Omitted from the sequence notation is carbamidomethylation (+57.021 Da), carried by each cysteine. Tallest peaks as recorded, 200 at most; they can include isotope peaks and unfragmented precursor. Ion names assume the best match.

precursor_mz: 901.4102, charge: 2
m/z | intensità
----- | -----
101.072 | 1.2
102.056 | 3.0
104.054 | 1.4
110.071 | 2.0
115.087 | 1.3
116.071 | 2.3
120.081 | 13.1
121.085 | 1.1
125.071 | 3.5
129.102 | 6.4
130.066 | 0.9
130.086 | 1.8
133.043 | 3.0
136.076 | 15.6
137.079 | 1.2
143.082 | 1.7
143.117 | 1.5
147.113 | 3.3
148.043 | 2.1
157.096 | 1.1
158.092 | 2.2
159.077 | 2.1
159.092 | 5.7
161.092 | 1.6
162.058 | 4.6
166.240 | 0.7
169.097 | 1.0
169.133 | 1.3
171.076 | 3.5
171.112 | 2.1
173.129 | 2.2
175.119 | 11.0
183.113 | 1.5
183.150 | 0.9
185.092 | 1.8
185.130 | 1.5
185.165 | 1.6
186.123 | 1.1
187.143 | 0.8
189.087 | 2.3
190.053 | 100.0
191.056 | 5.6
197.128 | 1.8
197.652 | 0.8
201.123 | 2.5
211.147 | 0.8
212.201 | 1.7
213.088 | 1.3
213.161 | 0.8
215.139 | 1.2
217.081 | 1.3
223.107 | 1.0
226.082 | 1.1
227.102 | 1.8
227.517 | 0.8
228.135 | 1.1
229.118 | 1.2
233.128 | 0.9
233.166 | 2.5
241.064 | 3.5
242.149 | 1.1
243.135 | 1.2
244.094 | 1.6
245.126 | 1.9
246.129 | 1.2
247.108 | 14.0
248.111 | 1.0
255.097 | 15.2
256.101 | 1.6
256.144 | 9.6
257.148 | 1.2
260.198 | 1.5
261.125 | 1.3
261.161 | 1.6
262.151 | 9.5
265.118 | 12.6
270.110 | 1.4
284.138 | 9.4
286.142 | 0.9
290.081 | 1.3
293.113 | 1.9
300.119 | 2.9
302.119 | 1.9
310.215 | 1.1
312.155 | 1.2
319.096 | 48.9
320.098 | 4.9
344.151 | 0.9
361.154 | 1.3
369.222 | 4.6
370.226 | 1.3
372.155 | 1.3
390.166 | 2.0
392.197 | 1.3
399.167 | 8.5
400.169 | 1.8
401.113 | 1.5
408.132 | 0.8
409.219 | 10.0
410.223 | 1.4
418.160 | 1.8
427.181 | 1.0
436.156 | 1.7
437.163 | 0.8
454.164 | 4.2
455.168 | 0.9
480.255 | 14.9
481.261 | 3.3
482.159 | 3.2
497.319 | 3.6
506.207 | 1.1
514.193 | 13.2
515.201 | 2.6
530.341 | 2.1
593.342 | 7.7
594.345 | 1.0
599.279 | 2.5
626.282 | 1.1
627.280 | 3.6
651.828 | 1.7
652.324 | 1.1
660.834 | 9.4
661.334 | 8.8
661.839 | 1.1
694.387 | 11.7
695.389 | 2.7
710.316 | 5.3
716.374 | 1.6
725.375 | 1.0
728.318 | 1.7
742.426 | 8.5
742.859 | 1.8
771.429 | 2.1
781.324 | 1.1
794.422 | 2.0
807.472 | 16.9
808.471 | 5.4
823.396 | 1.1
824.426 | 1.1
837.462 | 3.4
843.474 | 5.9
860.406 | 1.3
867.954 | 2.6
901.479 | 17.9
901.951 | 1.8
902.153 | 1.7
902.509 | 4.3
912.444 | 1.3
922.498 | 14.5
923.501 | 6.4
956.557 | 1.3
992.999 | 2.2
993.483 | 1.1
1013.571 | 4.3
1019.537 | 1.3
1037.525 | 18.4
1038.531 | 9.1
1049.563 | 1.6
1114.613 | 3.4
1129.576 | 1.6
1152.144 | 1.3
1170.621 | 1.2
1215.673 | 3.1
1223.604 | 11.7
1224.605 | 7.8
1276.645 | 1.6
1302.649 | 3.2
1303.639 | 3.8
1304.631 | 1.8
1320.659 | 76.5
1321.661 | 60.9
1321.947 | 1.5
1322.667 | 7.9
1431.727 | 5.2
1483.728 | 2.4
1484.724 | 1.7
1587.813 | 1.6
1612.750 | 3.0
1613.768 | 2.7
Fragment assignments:
y1 +R: 175.12
y2 +S: 262.15
y3 +F: 409.22
y4 +A: 480.26
y5 +L: 593.34
y6 +T: 694.39
y7 +L: 807.47
y8 +D: 922.50
y9 +D: 1037.53
y10 +W: 1223.60
y11 +P: 1320.66
y11++: 660.83
y12 +Y: 1483.73
y13 +E: 1612.75
b1 +(+42.01)-M(+15.99): 190.05
b2 +E: 319.10
b3 +Y: 482.16
y1-NH3: 158.09
y2-NH3: 245.13
y3-NH3: 392.20
y11-H2O: 1302.65
y11-NH3: 1303.64
y11-H2O++: 651.83
b2-CH4SO: 255.10
b3-CH4SO: 418.16
a1: 162.06
a3: 454.16
internal-LA: 185.13
internal-LT-CO: 187.14
internal-LT-H2O: 197.13
internal-DL-CO: 201.12
internal-LT: 215.14
internal-DL: 229.12
internal-YP-CO: 233.13
internal-PW-CO: 256.14
internal-YP: 261.13
internal-EY-CO: 265.12
internal-PW: 284.14
internal-EY: 293.11
internal-EYP-H2O: 372.16
internal-EYP: 390.17
internal-PWD: 399.17
internal-PWDD: 514.19
internal-PWDDL: 627.28
E immonium: 102.06
M immonium: 104.05
F immonium: 120.08
Y immonium: 136.08
W immonium: 159.09
F immonium isotope: 121.09
Y immonium isotope: 137.08
b1 isotope: 191.06
b2-CH4SO isotope: 256.10
internal-PW-CO isotope: 257.15
b2 isotope: 320.10
internal-PWD isotope: 400.17
y3 isotope: 410.22
a3 isotope: 455.17
y4 isotope: 481.26
internal-PWDD isotope: 515.20
y5 isotope: 594.35
y11-H2O++ isotope: 652.32
y11++ isotope: 661.33
y11++ 2nd isotope: 661.84
y6 isotope: 695.39
y7 isotope: 808.47
y8 isotope: 923.50
y9 isotope: 1038.53
y10 isotope: 1224.61
y11 isotope: 1321.66
y11 2nd isotope: 1322.67
y12 isotope: 1484.72
ID: (+42.01)-M(+15.99)EYPWDDLTLAFSR
Confidence: confident, 99%
Modified residues: acetylation on the N-terminus and oxidation on M1
Theoretical neutral mass: 1800.8029 Da
Error: +1.6 ppm
Share of listed intensity explained: 74%
Backbone bonds with an ion: 13 of 13
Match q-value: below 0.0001
From protein: Trimeric intracellular cation channel type B (Tmem38b, Q9DAV9)
Residues: 1-14
Observed mass: 1800.806 Da
Residues whose order the peaks leave open: none
Probable co-eluting peptide: STEECLSYFGVSETTGLTPDQVKR [z=3] - b2 189.09, y4 530.34, y8 956.56, y9 1013.57, y11 1215.67

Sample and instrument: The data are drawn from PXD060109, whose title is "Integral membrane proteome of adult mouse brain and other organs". The sample originates from Mus musculus. Experimental condition: genotype: wild type; material: skeletal muscle; extract: integral membrane fraction (carbonate-extracted); time: adult. Digestion enzyme: trypsin.